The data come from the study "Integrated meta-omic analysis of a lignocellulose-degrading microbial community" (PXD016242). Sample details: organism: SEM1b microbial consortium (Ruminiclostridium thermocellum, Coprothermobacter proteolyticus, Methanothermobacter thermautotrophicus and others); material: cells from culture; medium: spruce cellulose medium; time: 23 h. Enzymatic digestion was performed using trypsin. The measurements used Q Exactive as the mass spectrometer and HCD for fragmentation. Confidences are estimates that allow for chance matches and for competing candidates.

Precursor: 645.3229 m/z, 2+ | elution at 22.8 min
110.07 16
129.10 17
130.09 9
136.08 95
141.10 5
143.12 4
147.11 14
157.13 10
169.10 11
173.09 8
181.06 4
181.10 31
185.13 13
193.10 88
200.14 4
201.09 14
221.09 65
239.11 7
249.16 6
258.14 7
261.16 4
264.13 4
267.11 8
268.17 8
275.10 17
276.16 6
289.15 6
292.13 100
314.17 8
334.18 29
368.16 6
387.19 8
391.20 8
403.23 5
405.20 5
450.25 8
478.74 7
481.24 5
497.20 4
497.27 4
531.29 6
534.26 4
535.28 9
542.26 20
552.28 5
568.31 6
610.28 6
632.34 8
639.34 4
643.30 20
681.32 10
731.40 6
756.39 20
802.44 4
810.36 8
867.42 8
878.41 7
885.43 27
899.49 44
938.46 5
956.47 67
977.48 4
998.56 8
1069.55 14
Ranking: {"GYIAQ[Deamidated]LTHEEK": 0.99}
Modified residues: deamidation on Q5
Molecular formula: C57H88N14O20
Theoretical neutral mass: 1288.6299 Da
Mass error: +1.0 ppm
Explained intensity: 61%
Backbone bonds with an ion: 8 of 10
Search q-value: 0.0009
Protein's organism: Acetivibrio thermocellus
Neutral mass: 1288.631 Da
Assigned peaks:
ion	m/z
Y immonium	136.08
a2	193.10
y8	956.47
b2	221.09
b3	334.18
y5	643.30
y6	756.39
y4	542.26
y1-18	129.10
H immonium	110.07
internal AQ[Deamidated]	201.09
y9	1069.55
y1	147.11
internal IA	185.13
internal IA-28	157.13
y1-17	130.09
y9^2+	535.28
internal IAQ[Deamidated]	314.17
y3-18	387.19
internal HE	267.11
internal AQ[Deamidated]-28	173.09
y8^2+	478.74
internal TH	239.11
y2-18	258.14
y2	276.16
internal THE	368.16
internal Q[Deamidated]LTH	481.24
y3	405.20
y8-18	938.46
internal THEE	497.20